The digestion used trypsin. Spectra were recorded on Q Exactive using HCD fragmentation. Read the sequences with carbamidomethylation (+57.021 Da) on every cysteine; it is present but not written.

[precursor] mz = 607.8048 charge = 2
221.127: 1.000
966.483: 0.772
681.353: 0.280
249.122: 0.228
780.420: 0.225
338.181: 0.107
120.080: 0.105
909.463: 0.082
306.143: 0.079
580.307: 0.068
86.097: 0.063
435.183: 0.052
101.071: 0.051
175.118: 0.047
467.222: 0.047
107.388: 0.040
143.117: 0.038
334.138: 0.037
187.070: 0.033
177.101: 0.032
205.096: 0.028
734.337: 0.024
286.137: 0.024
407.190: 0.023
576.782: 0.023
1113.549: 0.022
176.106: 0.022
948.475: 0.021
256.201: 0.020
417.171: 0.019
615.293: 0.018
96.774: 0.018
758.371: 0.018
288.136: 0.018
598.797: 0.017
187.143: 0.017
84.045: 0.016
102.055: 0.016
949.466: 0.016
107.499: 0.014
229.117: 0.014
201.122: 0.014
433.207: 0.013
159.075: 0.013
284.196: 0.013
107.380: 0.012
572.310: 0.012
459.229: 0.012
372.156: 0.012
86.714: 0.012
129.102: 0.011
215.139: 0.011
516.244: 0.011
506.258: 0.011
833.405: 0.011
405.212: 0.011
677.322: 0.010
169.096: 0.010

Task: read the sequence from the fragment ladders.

Since the precursor at m/z 607.8048 has charge 2+, its neutral mass is 1213.595 Da.

Beginning at water plus a proton (19.018), read the y ions from the C-terminus:
y1 175.118: +156.100 = R
y2 338.181: +163.063 = Y
y3 467.222: +129.041 = E
y4 580.307: +113.085 = L/I
y5 681.353: +101.046 = T
y6 780.420: +99.067 = V
y7 909.463: +129.043 = E
y8 966.483: +57.020 = G
y9 1113.549: +147.066 = F
Last y ion to MH+: 101.05 = T

Reading from the N-terminal end, the b series starts at a proton (1.007):
b2 249.122: +248.115 = a gap that could be F + T
b3 306.143: +57.021 = G
b4 435.183: +129.040 = E

The matched sequence, TFGEVTLEYR, has a theoretical mass of 1213.598 Da. The mass differences alone cannot distinguish L from I.

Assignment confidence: near certain
Fragment ions: Imm-E-H2O = 84.045, Imm-L/I = 86.097, Imm-E = 102.055, Imm-F = 120.080, int. GE-CO = 159.075, y1 = 175.118, int. FG-CO = 177.101, int. GE = 187.070, int. TL-CO = 187.143, int. VT = 201.122, int. FG = 205.096, int. TL = 215.139, a2 = 221.127, int. EV = 229.117, b2 = 249.122, int. GEV = 286.137, b3-H2O = 288.136, b3 = 306.143, int. FGE = 334.138, y2 = 338.181, a4 = 407.190, b4-H2O = 417.171, int. FGEV = 433.207, b4 = 435.183, y3 = 467.222, b5-H2O = 516.244, y4 = 580.307, precursor-H2O++ = 598.797, y5 = 681.353, y6 = 780.420, y7 = 909.463, y8-H2O = 948.475, y8-NH3 = 949.466, y8 = 966.483, y9 = 1113.549